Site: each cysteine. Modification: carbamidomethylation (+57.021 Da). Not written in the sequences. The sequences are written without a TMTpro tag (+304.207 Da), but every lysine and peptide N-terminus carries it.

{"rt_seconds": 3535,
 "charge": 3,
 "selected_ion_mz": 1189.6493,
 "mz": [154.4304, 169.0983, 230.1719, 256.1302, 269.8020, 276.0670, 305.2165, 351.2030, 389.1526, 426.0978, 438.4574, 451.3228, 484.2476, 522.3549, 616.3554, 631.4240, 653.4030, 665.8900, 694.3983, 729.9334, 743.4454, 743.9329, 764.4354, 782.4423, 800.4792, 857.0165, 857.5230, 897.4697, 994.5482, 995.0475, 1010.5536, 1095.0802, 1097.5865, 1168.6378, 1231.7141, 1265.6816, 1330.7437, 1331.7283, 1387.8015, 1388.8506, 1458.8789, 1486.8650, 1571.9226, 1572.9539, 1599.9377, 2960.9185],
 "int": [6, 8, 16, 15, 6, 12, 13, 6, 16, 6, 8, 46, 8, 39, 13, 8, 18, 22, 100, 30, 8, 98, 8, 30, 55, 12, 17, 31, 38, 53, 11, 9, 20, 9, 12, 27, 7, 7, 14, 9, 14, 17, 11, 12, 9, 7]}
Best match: LGRPSLSSEVGVIICDISNPASLDEMAK
Confidence: very high
Could also be: none
Modified residues: only the fixed ones | Formula: C141[13C]14H262N36[15N]4O50S2 | Calculated mass: 3565.8981 Da | Precursor error: +7.8 ppm | Intensity explained: 82% | Bond coverage: 17 of 27 | Protein: Saccharopine dehydrogenase-like oxidoreductase (Sccpdh, Q8R127) | Location: 63-90 | Organism: Mus musculus | Observed mass: 3565.926 Da | Order not fixed by the main ion series: L1-R3, P4-E9, C15-D16, I17-N19
Matched peaks:
y1 451.3228
y2 522.3549
y3 653.4030
y4 782.4423
y5 897.4697
y6 1010.5536
y7 1097.5865
y8 1168.6378
y9 1265.6816
b3 631.4240
b9 1231.7141
b9 2+ 616.3554
b10 2+ 665.8900
b11 1387.8015
b11 2+ 694.3983
b12 1486.8650
b12 2+ 743.9329
b13 1599.9377
b13 2+ 800.4792
b14 2+ 857.0165
b16 2+ 994.5482
y4-H2O 764.4354
int. PA 169.0983
int. PAS 256.1302
int. CD 276.0670
int. ICD 389.1526
intact tag 305.2165
b14 2+ isotope 857.5230
b16 2+ isotope 995.0475

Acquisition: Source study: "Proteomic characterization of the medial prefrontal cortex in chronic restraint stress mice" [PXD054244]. Taxon: Mus musculus. Sample details: material: medial prefrontal cortex. Peptides were produced with trypsin as the protease. The peptides were measured on Orbitrap Fusion Lumos.